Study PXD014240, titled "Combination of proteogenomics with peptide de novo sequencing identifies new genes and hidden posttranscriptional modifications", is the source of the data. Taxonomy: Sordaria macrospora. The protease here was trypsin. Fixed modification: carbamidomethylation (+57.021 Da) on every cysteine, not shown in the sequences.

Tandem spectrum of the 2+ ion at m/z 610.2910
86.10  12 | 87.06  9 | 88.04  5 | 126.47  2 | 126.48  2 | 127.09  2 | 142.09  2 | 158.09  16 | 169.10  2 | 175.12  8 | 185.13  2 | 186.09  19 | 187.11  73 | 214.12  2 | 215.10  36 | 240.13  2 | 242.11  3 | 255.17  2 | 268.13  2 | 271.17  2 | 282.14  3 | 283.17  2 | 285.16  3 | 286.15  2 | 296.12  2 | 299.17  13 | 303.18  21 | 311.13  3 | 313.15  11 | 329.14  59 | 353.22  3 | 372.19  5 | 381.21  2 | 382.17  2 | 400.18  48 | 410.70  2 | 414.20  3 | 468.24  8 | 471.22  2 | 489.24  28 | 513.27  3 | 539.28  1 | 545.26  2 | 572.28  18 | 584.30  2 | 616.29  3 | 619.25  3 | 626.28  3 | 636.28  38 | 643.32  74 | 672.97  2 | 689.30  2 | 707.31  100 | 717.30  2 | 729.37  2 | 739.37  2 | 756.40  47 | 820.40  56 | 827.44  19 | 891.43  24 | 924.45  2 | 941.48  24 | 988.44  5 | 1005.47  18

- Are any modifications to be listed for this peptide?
  Yes, the peptide bears oxidation on M7.

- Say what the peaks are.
    175.12 y1
  303.18 y2
  489.24 y4
  636.28 y5
  707.31 y6
  820.40 y7
  410.70 y7(2+)
  891.43 y8
  1005.47 y9
  215.10 b2
  329.14 b3
  400.18 b4
  513.27 b5
  584.30 b6
  158.09 y1-17
  286.15 y2-17
  572.28 y5-64
  619.25 y5-17
  643.32 y6-64
  689.30 y6-18
  756.40 y7-64
  827.44 y8-64
  941.48 y9-64
  311.13 b3-18
  382.17 b4-18
  88.04 a1
  187.11 a2
  372.19 a4
  185.13 internal-AL
  186.09 internal-NA
  214.12 internal-VN
  285.16 internal-VNA
  299.17 internal-NAL
  86.10 immonium L/I
  87.06 immonium N

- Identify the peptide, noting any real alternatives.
  DVNALAM(ox)GEQR
Match probability: 0.99

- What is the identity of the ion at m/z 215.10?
  The peak at m/z 215.10 belongs to b2, i.e. the first 2 residues (DV), charge 1+.

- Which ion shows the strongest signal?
  m/z 707.31, ion y6, the last 6 residues (AMGEQR), charge 1+.

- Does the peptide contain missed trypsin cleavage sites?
  No missed sites.

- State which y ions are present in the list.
  y1, y2, y4, y5, y6, y7, y8 and y9.